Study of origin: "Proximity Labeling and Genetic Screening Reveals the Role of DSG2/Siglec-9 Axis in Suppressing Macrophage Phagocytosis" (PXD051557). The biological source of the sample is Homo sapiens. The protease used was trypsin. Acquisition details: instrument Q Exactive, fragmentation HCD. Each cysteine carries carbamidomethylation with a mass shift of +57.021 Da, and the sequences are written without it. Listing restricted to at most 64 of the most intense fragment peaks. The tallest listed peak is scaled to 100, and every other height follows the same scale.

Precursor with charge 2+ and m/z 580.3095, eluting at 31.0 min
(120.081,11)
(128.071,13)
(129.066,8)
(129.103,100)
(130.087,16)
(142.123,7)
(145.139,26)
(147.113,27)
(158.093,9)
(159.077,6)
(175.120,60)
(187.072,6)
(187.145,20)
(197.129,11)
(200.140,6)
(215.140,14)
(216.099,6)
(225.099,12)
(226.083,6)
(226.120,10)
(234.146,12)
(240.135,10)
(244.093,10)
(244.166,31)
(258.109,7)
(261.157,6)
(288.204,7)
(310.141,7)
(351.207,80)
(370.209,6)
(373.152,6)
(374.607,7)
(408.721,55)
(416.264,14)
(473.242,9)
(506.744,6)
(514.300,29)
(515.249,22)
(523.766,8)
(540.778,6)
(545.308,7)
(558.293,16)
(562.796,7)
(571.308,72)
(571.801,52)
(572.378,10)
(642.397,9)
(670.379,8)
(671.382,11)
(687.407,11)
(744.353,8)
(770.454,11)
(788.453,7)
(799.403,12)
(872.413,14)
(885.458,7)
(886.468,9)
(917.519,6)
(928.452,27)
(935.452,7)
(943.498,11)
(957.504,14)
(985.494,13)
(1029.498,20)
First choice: LTEDREQIR - near certain, 99%
Modifications: none
Cleavages seen: 8 of 8
Precursor neutral mass: 1158.604 Da
Stretches of unproven order: none
Peak labels:
(120.081,11) ?
(128.071,13) ?
(129.066,8) ?
(129.103,100) ?
(130.087,16) ?
(142.123,7) ?
(145.139,26) ?
(147.113,27) ?
(158.093,9) y_1-NH3
(159.077,6) ?
(175.120,60) y_1
(187.072,6) ?
(187.145,20) a_2
(197.129,11) b_2-H2O
(200.140,6) ?
(215.140,14) b_2
(216.099,6) ?
(225.099,12) ?
(226.083,6) ?
(226.120,10) ?
(234.146,12) ?
(240.135,10) ?
(244.093,10) ?
(244.166,31) ?
(258.109,7) int EQ
(261.157,6) ?
(288.204,7) y_2
(310.141,7) ?
(351.207,80) y_5++
(370.209,6) ?
(373.152,6) ?
(374.607,7) ?
(408.721,55) y_6++
(416.264,14) y_3
(473.242,9) y_7++
(506.744,6) ?
(514.300,29) ?
(515.249,22) y_8-NH3++
(523.766,8) y_8++
(540.778,6) ?
(545.308,7) y_4
(558.293,16) ?
(562.796,7) ?
(571.308,72) precursor-H2O++
(571.801,52) precursor-NH3++
(572.378,10) ?
(642.397,9) ?
(670.379,8) ?
(671.382,11) ?
(687.407,11) ?
(744.353,8) b_6
(770.454,11) ?
(788.453,7) ?
(799.403,12) y_6-NH3
(872.413,14) b_7
(885.458,7) ?
(886.468,9) ?
(917.519,6) ?
(928.452,27) y_7-NH3
(935.452,7) ?
(943.498,11) ?
(957.504,14) a_8
(985.494,13) b_8
(1029.498,20) y_8-NH3